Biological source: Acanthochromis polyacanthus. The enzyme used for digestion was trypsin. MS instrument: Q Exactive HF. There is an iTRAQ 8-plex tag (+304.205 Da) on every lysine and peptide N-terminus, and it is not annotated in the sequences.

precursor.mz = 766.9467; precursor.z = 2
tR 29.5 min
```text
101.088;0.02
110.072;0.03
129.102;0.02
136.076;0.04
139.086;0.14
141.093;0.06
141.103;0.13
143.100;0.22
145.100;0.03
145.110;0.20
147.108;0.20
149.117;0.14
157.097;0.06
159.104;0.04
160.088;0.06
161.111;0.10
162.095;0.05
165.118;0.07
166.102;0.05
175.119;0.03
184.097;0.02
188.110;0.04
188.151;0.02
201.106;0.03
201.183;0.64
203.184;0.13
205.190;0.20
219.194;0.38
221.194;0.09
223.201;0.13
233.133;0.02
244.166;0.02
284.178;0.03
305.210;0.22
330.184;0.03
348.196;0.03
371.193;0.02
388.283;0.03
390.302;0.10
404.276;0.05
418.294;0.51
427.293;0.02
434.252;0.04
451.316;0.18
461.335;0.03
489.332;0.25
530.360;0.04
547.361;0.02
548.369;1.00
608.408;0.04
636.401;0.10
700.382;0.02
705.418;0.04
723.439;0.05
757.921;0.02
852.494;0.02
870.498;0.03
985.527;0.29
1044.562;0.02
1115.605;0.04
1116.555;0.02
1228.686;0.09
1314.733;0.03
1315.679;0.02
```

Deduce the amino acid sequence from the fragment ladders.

A precursor at m/z 766.9467 with charge 2+ means a neutral mass of 1531.879 Da.

y series | from C-terminus | start H2O + H+ (19.018):
y1 451.316: +432.298 = K(+304.21)
y2 548.369: +97.053 = P
y(n) 1044.562: +496.193 = residues not identified by this step
y(n) 1115.605: +71.043 = A
From the last y ion to the intact peptide (MH+): 417.28 = L/I with the terminal +304.21

b series, read from the N-terminus, starting from a proton (1.007):
b1 418.294: +417.287 = L/I with the terminal +304.21
b2 489.332: +71.038 = A
b3 636.401: +147.069 = F
b5 870.498: +234.097 = possibly A + Y, or F + S, or H + P (order not shown)
b6 985.527: +115.029 = D
Subtract the last b ion from the whole peptide (MH+, less water): 529.35 = possibly K(+304.21) + P (order not shown)

Combined: LAF(234.097 Da)DPK. These steps give only the mass of each gap. Read L as L or I.

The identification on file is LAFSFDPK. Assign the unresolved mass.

Gap 234.097 -> SF (234.100)
Its calculated mass is 1531.886 Da, and the precursor gives 1531.879.

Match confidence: 99%
Fragment matches:
m/z 451.316: y1+
m/z 548.369: y2+
m/z 1044.562: y6+
m/z 1115.605: y7+
m/z 418.294: b1+
m/z 489.332: b2+
m/z 636.401: b3+
m/z 870.498: b5+
m/z 985.527: b6+
m/z 530.360: y2-H2O+
m/z 705.418: b4-H2O+
m/z 852.494: b5-H2O+
m/z 390.302: a1+
m/z 461.335: a2+
m/z 608.408: a3+
m/z 305.210: intact tag